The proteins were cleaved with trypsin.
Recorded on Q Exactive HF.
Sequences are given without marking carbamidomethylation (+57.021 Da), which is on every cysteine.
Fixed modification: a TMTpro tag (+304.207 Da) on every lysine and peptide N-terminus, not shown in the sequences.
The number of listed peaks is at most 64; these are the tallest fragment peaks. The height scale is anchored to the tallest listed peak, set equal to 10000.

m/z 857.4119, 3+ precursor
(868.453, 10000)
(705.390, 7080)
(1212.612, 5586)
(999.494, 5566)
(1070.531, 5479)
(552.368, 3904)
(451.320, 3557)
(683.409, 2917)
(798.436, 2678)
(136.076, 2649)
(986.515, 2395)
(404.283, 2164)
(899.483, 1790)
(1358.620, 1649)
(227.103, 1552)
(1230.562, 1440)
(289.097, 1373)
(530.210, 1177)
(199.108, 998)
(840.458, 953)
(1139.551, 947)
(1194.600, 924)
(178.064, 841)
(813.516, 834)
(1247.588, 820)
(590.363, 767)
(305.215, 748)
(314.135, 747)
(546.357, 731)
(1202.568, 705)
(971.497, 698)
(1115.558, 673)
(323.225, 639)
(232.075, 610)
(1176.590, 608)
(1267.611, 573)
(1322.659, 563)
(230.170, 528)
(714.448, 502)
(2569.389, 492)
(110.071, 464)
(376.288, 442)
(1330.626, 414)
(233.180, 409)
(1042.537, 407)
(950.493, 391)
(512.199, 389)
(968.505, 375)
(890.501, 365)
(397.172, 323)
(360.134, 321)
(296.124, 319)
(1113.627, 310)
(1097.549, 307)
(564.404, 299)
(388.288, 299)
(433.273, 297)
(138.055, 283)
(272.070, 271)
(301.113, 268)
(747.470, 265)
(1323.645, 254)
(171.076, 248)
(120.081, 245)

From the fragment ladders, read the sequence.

The 3+ precursor ion, m/z 857.4119, has neutral mass 2569.214 Da.

From a start of water plus a proton (19.018), the y ions read from the C-terminal end:
y1 451.320: +432.302 = K(+304.21)
y2 552.368: +101.048 = T
y3 683.409: +131.041 = M
y4 798.436: +115.027 = D
y5 899.483: +101.047 = T
y6 986.515: +87.032 = S
y7 1115.558: +129.043 = E
y8 1212.612: +97.054 = P
Interval from the last y ion to the full peptide (MH+): 1357.61 = a stretch of undetermined residues

b ladder as read from the N-terminus, with a proton (1.007) as the base:
b1 404.283: +403.276 = V with the terminal +304.21
b2 590.363: +186.080 = W
b3 705.390: +115.027 = D
b4 868.453: +163.063 = Y
b5 999.494: +131.041 = M
b6 1070.531: +71.037 = A
b7 1230.562: +160.031 = C(+57.02)
b8 1358.620: +128.058 = Q

The peptide VWDYMACQPESTDMTK is the match, with a theoretical mass of 2569.215 Da.

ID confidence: very high, 99%
Matched peaks:
m/z 136.076: imm. Y
m/z 199.108: internal PE-CO
m/z 227.103: internal PE
m/z 232.075: internal AC
m/z 289.097: internal CQ
m/z 296.124: internal PES-H2O
m/z 305.215: intact tag
m/z 314.135: internal PES
m/z 360.134: internal ACQ
m/z 376.288: a1
m/z 404.283: b1
m/z 451.320: y1
m/z 530.210: internal PESTD
m/z 552.368: y2
m/z 590.363: b2
m/z 683.409: y3
m/z 705.390: b3
m/z 798.436: y4
m/z 840.458: a4
m/z 868.453: b4
m/z 899.483: y5
m/z 968.505: y6-H2O
m/z 971.497: a5
m/z 986.515: y6
m/z 999.494: b5
m/z 1042.537: a6
m/z 1070.531: b6
m/z 1097.549: y7-H2O
m/z 1115.558: y7
m/z 1194.600: y8-H2O
m/z 1202.568: a7
m/z 1212.612: y8
m/z 1230.562: b7
m/z 1322.659: y9-H2O
m/z 1323.645: y9-NH3
m/z 1330.626: a8
m/z 1358.620: b8